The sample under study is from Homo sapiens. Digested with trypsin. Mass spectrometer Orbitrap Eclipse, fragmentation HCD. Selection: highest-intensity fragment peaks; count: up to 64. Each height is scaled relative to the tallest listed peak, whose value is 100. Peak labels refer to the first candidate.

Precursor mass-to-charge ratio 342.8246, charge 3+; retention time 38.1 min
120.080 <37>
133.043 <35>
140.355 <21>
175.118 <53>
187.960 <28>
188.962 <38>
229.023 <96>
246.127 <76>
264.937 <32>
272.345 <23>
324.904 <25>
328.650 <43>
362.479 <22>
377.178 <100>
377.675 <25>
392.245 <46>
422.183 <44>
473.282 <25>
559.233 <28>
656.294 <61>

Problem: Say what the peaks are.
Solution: y1+ +R 175.118 | y3+ +C[Carbamidomethyl]S 422.183 | y4+ +H 559.233 | y5+ +P 656.294 | y5++ 328.650 | y6++ +P 377.178 | a1+ 133.043 | a2+ 246.127

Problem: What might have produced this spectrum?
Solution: C[Carbamidomethyl]LPPHC[Carbamidomethyl]SR
Probability: 99%

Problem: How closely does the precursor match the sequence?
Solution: The theoretical m/z is 342.8251, which gives an error of -1.5 ppm.

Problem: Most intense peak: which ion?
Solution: m/z 377.178 is y6++: the last 6 residues (PPHCSR), charge 2+.

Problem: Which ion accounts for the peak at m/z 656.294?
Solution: The peak at m/z 656.294 is assigned to y5+, which represents the last 5 residues (PHCSR), charge 1+.